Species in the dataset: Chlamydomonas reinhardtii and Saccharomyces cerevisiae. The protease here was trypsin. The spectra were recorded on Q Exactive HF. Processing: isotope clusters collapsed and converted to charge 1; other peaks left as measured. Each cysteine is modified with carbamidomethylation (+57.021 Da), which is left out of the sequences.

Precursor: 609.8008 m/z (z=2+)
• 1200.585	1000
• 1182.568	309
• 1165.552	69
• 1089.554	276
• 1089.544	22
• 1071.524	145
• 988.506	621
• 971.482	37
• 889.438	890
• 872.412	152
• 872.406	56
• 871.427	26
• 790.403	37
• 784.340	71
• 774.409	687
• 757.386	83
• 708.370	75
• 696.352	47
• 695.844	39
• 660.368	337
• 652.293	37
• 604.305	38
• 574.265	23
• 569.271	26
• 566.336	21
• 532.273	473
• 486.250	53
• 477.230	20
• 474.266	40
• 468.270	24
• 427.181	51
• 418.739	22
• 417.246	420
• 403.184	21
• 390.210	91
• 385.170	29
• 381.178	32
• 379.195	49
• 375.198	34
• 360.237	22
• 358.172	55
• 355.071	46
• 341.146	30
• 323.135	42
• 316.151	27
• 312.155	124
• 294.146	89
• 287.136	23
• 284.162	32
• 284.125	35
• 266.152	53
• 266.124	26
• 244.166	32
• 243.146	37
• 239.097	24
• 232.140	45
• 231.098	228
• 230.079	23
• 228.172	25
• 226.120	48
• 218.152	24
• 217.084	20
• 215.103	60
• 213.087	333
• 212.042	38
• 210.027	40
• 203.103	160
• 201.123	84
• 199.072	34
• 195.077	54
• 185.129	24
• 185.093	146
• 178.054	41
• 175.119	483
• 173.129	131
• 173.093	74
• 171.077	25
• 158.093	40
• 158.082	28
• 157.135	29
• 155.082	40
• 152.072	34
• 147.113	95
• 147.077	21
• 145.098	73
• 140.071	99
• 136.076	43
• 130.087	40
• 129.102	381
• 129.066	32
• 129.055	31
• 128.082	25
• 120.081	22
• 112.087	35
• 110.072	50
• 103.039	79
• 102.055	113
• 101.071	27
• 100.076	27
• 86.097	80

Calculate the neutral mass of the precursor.
First m/z − 1.00728, then × 2: 1217.587 Da.

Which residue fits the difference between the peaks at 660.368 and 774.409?
The interval measures 114.041 and matches asparagine (N), residue mass 114.043.

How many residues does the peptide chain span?
10 residues.

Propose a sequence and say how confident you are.
ETVDNKDIER
Match confidence: firm

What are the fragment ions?
L/I immonium: 86.097
a1+: 102.055
R-NH3 immonium: 112.087
y1-NH3+: 158.093
int. TV-CO: 173.129
y1+: 175.119
int. TV: 201.123
a2+: 203.103
b2-H2O+: 213.087
int. VD: 215.103
int. DN: 230.079
b2+: 231.098
int. NK: 243.146
y2-NH3+: 287.136
b3-H2O+: 312.155
int. TVD: 316.151
int. DNK: 358.172
y6-NH3++: 379.195
y3+: 417.246
b4-H2O+: 427.181
y4+: 532.273
y5+: 660.368
y6-NH3+: 757.386
y6+: 774.409
b7-H2O+: 784.340
y7-H2O+: 871.427
y7-NH3+: 872.412
y7+: 889.438
y8-NH3+: 971.482
y8+: 988.506
y9+: 1089.554

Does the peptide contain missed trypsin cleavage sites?
1: after K6.

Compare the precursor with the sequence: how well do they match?
The calculated m/z equals 609.8017; accordingly, the error equals -1.4 ppm.

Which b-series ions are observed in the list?
b2.